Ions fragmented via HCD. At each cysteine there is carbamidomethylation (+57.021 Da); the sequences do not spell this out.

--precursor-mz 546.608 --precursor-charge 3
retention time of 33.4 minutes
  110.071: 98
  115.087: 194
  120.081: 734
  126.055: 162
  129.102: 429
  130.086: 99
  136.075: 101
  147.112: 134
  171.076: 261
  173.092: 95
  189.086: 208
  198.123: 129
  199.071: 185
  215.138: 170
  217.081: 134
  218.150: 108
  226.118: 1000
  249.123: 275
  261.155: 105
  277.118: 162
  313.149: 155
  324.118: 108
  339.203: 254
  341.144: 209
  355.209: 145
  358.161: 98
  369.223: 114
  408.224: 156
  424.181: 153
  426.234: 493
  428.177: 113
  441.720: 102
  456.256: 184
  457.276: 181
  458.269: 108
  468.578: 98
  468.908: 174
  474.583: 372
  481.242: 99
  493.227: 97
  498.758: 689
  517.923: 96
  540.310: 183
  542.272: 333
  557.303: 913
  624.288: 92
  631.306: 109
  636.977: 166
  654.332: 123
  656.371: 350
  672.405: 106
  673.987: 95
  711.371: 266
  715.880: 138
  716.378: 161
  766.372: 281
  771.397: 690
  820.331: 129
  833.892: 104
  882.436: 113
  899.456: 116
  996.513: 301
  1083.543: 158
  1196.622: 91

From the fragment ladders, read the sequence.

The precursor has m/z 546.608 and charge 3+, which gives a neutral mass of 1636.802 Da.

Take water plus a proton (19.018) as the start and read the y series from the C-terminus:
y1 147.112: +128.094 = K
y2 218.150: +71.038 = A
y3 355.209: +137.059 = H
y4 456.256: +101.047 = T
y5 557.303: +101.047 = T
y6 656.371: +99.068 = V
y7 771.397: +115.026 = D
y8 899.456: +128.059 = Q
y9 996.513: +97.057 = P
y10 1083.543: +87.030 = S
y11 1196.622: +113.079 = L/I
Last y -> MH+ (whole peptide): 441.19 = an unread stretch

Reading, N- to C-terminus: {441.19}LSPQDVTTHAK (unresolved stretches are given as masses). L is written for L/I.

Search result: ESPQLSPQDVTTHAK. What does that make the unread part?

441.19 = ESPQ (calculated 441.186)
The peptide's calculated mass is 1636.806 Da.

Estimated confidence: 0.99
Fragment ions:
m/z 110.071: imm(H)
m/z 129.102: y1-H2O
m/z 130.086: y1-NH3
m/z 147.112: y1
m/z 189.086: a2
m/z 198.123: internal PQ-CO
m/z 199.071: b2-H2O
m/z 217.081: b2
m/z 218.150: y2
m/z 226.118: internal PQ
m/z 313.149: internal SPQ
m/z 339.203: internal PQL
m/z 341.144: internal PQD
m/z 355.209: y3
m/z 424.181: b4-H2O
m/z 426.234: internal SPQL
m/z 428.177: internal SPQD
m/z 441.720: y8-NH3++
m/z 456.256: y4
m/z 474.583: y13+++
m/z 498.758: y9++
m/z 542.272: y10++
m/z 557.303: y5
m/z 654.332: y12-NH3++
m/z 656.371: y6
m/z 711.371: y13++
m/z 771.397: y7
m/z 882.436: y8-NH3
m/z 899.456: y8
m/z 996.513: y9
m/z 1083.543: y10
m/z 1196.622: y11